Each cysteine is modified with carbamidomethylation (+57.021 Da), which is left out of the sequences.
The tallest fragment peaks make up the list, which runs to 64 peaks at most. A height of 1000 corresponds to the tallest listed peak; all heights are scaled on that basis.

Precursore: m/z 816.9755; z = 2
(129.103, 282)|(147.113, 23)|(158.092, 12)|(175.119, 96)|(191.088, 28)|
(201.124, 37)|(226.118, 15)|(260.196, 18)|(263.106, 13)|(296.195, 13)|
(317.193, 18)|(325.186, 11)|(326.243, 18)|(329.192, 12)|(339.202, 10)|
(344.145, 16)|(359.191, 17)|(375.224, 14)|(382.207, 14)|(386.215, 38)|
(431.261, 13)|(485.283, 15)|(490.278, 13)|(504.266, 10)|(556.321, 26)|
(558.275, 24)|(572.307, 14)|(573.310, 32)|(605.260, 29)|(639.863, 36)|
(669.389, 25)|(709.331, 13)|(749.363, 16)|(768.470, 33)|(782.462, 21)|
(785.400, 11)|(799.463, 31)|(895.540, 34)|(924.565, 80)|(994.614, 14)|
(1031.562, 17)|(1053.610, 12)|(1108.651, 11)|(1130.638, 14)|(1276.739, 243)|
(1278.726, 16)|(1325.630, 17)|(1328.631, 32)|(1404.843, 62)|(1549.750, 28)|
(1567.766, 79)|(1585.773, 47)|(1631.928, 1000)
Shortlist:
- DIKPANVIITHGGAVK, firm
Calculated monoisotopic mass: 1631.9359 Da
Share of listed intensity explained: 27%
Cleavages seen: 8 of 15
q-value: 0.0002
Order not fixed by the main ion series: D1-I2, P4-A5, I9-H11, G12-V15
Ion assignments: 129.10 y1-H2O; 147.11 y1; 201.12 a2; 339.20 b3-H2O; 431.26 y5; 782.46 y8; 895.54 y9; 994.61 y10; 1108.65 y11; 1276.74 y13; 1404.84 y14

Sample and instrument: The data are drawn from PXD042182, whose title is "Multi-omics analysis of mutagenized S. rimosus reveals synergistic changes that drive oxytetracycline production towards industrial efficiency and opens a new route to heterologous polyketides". Species of origin: Streptomyces rimosus subsp. rimosus. Digested with trypsin. The mass spectrometer was Q Exactive HF. Fragment peaks have been charge-reduced to 1+ wherever their charge could be determined.